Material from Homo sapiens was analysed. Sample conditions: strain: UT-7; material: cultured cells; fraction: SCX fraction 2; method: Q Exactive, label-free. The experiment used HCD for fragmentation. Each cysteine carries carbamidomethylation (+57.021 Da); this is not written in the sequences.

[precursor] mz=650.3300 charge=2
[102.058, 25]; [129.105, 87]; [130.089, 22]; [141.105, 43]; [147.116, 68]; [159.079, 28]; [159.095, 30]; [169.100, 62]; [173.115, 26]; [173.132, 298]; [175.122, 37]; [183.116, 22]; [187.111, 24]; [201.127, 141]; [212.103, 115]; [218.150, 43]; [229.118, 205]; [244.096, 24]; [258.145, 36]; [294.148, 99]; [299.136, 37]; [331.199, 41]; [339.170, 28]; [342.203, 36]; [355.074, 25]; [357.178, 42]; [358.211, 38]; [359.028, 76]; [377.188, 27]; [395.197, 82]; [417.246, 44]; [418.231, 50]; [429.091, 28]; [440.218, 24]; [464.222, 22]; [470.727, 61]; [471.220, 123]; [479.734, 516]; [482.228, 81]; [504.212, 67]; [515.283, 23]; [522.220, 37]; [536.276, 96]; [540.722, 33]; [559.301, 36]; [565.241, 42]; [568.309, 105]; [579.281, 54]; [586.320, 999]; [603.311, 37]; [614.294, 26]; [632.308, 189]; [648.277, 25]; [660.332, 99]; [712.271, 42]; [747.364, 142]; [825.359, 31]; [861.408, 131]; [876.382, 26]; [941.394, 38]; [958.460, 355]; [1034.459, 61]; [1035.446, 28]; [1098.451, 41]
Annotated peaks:
  479.734 y_10++
  958.460 y_10
  229.118 b_2
  747.364 y_8
  861.408 y_9
  471.220 y_10-NH3++
  660.332 y_7
  536.276 y_11++
  147.116 y_1
  470.727 y_10-H2O++
  417.246 y_4
  218.150 y_2
  299.136 internal-PNS
  603.311 y_6
  342.203 b_3
  440.218 internal-DLPN
Top hit: LDLPNSGGEAQAK, probability 0.99
Modified residues: none | Elemental formula: C54H90N16O21 | Theoretical neutral mass: 1298.6466 Da | Precursor mass error: -0.9 ppm | Matched intensity: 36% | Protein match: 3-hydroxyacyl-CoA dehydrogenase type-2 (HSD17B10, Q99714) | Measured neutral mass: 1298.645 Da | Order taken from the database: L1-D2, G8-E9, A10-Q11